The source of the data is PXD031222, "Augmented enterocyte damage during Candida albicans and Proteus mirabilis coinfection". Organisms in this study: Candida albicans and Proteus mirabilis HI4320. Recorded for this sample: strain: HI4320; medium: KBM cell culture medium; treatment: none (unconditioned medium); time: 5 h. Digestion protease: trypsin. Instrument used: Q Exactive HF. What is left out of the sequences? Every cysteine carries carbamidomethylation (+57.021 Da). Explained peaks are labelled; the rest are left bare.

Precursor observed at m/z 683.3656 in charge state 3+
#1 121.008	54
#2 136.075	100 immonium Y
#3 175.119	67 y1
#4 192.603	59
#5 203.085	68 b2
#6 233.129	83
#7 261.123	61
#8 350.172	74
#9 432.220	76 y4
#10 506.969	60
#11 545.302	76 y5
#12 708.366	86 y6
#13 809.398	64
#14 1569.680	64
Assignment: AMLNPNSALLTLTYLGAER [90%]
PTMs: none | Chemical formula: C90H150N24O28S | Precursor mass error: -1.1 ppm | Explained intensity: 48% | Backbone bonds with an ion: 5 of 18 | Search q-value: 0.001 | Protein: Enoyl-[acyl-carrier-protein] reductase [NADH] (fabI, B4EWL3) | Protein positions: 133-151